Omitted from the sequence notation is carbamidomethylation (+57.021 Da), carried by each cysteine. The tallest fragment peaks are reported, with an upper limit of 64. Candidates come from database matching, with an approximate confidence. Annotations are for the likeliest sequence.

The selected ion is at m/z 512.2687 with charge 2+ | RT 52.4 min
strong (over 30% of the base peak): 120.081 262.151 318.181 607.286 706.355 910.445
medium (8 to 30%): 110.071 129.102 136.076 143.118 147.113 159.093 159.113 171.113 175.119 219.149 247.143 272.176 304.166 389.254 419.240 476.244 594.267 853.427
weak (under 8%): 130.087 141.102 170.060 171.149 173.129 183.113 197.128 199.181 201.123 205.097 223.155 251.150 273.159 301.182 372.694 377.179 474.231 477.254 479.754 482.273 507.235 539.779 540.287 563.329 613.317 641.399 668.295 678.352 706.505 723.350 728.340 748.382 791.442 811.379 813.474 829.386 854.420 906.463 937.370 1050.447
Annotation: 175.12 [y1], 262.15 [y2], 377.18 [y3], 476.24 [y4], 607.29 [y5], 706.36 [y6], 853.43 [y7], 910.45 [y8], 171.11 [b2], 318.18 [b3], 143.12 [a2], 205.10 [internal-GF], 219.15 [internal-FV-CO], 247.14 [internal-FV], 304.17 [internal-GFV], 477.25 [internal-FVMV], 120.08 [Imm-F]
Potential peptides:
1. IGFVMVDSR, firm, 99%
Modified residues: none
Monoisotopic mass: 1022.5219 Da
Matched intensity: 61%
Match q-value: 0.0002
Protein match: Calsequestrin-2 (Casq2, O09161)
Location: 89-97
Observed mass: 1022.523 Da
Peptide ends: one end was not made by the enzyme

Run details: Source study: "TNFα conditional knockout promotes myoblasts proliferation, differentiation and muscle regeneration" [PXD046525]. The specimen is from Mus musculus. The sample: material: primary myoblasts; genotype: floxed control (Tnf flox); time: 2 days differentiation; extract: cytoplasmic protein fraction. Digestion of the proteins employed trypsin. Fragment spectra were generated by HCD and measured on Orbitrap Exploris 480.